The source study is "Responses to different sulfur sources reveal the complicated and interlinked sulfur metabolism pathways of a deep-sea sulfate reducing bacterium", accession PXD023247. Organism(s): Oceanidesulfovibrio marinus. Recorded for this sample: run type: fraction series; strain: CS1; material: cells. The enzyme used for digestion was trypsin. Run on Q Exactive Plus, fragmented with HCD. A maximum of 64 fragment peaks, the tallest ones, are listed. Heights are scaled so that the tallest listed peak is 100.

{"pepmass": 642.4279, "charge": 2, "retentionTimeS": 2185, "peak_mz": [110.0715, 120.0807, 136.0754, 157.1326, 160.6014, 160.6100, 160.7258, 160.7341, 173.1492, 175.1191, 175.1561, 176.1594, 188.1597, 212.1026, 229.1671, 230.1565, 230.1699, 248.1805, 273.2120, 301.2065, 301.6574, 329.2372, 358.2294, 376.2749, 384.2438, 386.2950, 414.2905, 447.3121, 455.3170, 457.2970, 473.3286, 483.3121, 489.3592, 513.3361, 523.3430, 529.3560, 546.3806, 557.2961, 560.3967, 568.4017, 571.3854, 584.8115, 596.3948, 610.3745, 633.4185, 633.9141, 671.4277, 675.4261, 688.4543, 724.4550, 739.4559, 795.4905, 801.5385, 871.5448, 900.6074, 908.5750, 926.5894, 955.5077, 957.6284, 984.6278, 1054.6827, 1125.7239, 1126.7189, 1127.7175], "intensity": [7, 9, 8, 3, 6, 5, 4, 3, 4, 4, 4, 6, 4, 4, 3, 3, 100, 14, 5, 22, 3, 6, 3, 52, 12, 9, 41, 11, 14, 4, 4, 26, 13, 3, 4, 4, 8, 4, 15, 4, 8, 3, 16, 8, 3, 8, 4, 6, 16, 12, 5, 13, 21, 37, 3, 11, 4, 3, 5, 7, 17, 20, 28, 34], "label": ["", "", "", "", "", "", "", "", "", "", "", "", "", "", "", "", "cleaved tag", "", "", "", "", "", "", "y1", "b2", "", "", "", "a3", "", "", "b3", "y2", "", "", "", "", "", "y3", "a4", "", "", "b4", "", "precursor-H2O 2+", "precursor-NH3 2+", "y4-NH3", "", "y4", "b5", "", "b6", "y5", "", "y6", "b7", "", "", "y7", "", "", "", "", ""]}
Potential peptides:
* (+229.16)-PGVIQAIK(+229.16): 0.99
Mods: a TMT 6/10/11-plex tag on the N-terminus and a TMT 6/10/11-plex tag on K8 | Precursor error: +2.6 ppm | Bond coverage: 7 of 7 | Species: Oceanidesulfovibrio marinus